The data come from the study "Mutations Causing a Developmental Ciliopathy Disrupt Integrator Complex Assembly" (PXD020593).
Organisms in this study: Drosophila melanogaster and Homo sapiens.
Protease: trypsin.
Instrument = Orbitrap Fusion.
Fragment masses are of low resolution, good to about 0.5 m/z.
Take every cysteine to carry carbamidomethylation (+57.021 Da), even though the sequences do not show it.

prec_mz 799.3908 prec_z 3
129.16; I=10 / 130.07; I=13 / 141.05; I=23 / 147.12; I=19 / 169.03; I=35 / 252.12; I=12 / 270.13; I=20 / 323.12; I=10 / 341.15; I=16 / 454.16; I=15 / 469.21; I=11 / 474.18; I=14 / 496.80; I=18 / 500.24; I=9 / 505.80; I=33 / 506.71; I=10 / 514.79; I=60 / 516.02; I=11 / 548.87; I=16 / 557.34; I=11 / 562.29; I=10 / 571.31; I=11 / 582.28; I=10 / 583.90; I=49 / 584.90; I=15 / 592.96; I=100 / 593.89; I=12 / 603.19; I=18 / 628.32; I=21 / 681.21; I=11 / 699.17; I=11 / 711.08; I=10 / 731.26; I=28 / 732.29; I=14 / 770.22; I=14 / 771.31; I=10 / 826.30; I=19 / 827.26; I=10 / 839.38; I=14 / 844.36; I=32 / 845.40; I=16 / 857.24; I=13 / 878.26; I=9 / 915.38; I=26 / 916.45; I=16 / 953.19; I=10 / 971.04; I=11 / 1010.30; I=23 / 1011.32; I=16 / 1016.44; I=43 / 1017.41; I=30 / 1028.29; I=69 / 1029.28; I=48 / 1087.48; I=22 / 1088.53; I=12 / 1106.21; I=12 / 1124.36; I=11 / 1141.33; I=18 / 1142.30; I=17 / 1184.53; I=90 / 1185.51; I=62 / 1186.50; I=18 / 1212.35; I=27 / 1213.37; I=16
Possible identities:
#1 ETHTDDASNGLAPATALQEDLVK, 99%
Molecular formula: C100H162N28O40
Theoretical neutral mass: 2395.1503 Da
Mass error: +0.1 ppm
Matched intensity: 64%
Bonds covered: 15 of 22
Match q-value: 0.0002
Measured neutral mass: 2395.151 Da
Residues the ladder does not order: E1-T4, N9-G10, D20-V22
Peak annotations: y1 = 147.12, y3-H2O = 341.15, b4 = 469.21, y4 = 474.18, b10^2 = 514.79, b11-H2O^2 = 562.29, b11^2 = 571.31, y11^2 = 592.96, y5 = 603.19, y12^2 = 628.32, b6 = 699.17, y6 = 731.26, y6 M+1 = 732.29, b7 = 770.22, y7 = 844.36, y7 M+1 = 845.40, b8 = 857.24, y8 = 915.38, y8 M+1 = 916.45, b10-H2O or b20-H2O^2 = 1010.30, y9 = 1016.44, y9 M+1 = 1017.41, b10 = 1028.29, b10 M+1 = 1029.28, y10 = 1087.48, y10 M+1 = 1088.53, b11 = 1141.33, y11 = 1184.53, y11 M+1 = 1185.51, b12 = 1212.35, b12 M+1 = 1213.37